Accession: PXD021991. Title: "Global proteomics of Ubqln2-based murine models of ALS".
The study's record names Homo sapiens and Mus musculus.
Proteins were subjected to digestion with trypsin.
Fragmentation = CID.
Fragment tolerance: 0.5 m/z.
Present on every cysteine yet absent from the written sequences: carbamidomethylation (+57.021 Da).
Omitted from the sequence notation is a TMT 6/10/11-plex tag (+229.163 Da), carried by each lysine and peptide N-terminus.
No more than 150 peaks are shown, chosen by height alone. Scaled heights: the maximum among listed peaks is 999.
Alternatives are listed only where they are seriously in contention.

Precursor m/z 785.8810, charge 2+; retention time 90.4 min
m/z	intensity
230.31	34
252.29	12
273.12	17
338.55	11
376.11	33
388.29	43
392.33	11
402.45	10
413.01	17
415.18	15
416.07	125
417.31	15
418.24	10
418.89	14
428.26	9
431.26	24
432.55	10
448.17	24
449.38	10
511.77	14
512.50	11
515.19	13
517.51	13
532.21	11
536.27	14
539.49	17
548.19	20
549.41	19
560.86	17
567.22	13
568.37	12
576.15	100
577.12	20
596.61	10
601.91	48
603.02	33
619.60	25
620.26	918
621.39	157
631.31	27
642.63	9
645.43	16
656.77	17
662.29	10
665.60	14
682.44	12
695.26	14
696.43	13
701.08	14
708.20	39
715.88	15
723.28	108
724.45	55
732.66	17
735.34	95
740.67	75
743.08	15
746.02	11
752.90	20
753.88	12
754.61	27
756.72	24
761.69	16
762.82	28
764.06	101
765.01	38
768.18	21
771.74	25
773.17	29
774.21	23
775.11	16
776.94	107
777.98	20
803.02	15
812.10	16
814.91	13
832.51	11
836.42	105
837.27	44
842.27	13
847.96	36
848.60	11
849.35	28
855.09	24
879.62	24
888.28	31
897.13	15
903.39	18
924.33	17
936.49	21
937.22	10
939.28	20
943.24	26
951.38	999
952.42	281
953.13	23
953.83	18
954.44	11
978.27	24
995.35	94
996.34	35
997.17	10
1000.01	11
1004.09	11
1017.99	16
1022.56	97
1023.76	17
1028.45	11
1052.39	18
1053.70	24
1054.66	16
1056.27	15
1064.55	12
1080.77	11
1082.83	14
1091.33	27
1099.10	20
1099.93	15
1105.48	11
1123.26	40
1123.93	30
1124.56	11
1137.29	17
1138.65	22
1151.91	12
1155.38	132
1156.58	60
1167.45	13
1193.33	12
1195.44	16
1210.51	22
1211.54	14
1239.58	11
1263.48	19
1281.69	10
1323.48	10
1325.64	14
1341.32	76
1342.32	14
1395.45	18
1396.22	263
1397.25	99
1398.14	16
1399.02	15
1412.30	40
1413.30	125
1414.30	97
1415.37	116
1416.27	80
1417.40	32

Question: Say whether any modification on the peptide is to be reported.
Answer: No, there is none to report.

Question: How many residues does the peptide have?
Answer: The peptide has 11 residues.

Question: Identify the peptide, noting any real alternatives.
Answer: WCFLDATSADR, 0.99

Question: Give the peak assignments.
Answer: 388.29 is a1+; 416.07 is b1+; 431.26 is y4-NH3+; 448.17 is y4+; 548.19 is a2+; 576.15 is b2+; 577.12 is b2+ iso1; 620.26 is y6+; 621.39 is y6+ iso1; 723.28 is b3+; 724.45 is b3+ iso1; 735.34 is y7+; 776.94 is prec-H2O++; 836.42 is b4+; 837.27 is b4+ iso1; 951.38 is b5+; 952.42 is b5+ iso1; 995.35 is y9+; 996.34 is y9+ iso1; 1022.56 is b6+; 1155.38 is y10+; 1210.51 is b8+; 1211.54 is b8+ iso1

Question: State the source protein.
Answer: Diacylglycerol kinase iota (DGKI, O75912, Homo sapiens), residues 810 to 820 (not unique: other genes encoding it, 1).

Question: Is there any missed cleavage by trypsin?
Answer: It has none.

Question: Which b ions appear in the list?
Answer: b1, b2, b3, b4, b5, b6 and b8.

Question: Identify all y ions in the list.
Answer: y4, y6, y7, y9 and y10.